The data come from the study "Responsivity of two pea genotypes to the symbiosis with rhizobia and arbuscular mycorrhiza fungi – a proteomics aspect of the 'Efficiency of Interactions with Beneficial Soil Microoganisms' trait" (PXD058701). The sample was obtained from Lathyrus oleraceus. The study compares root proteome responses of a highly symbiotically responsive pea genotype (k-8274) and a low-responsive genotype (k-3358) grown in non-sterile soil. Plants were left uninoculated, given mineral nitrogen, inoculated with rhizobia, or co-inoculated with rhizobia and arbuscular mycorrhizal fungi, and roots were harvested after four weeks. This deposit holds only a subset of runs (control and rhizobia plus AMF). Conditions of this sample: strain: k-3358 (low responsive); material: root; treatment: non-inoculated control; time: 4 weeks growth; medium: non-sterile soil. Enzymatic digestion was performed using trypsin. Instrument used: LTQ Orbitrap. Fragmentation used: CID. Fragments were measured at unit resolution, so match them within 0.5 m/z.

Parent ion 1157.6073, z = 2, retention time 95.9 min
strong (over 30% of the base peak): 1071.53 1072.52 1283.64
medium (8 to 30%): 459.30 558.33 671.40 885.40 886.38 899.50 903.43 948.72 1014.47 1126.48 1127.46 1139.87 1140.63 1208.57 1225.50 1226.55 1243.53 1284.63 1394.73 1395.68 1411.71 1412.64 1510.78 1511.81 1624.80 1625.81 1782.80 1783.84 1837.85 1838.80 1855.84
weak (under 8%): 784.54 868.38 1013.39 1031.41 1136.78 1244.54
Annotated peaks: y4 = 459.30, y5 = 558.33, y6 = 671.40, y7 = 784.54, b9-H2O = 885.40, y8 = 899.50, b9 = 903.43, y18++ = 948.72, b10-H2O = 1013.39, y9 = 1014.47, b10 = 1031.41, y10 = 1071.53, y10 M+1 = 1072.52, b11-H2O = 1126.48, b12-H2O = 1225.50, b12 = 1243.53, b12 M+1 = 1244.54, y12 = 1283.64, y12 M+1 = 1284.63, y13-NH3 = 1394.73, y13-NH3 M+1 = 1395.68, y13 = 1411.71, y13 M+1 = 1412.64, y14 = 1510.78, y14 M+1 = 1511.81, y15 = 1624.80, y15 M+1 = 1625.81, y17 = 1782.80, y17 M+1 = 1783.84, b18-H2O = 1837.85, b18-H2O M+1 = 1838.80, b18 = 1855.84
Rank 1: MTGEIGTNVQIVGDDLLVTNPK (high, 99%)
Error: +4.9 ppm
Bonds covered: 13 of 21
Protein match: phosphopyruvate hydratase (KIW84_031434, A0A9D4XT24)
Organism: Pisum sativum
Precursor neutral mass: 2313.200 Da
Residues the ladder does not order: M1-E4, G6-T7, I11-V12, T19-K22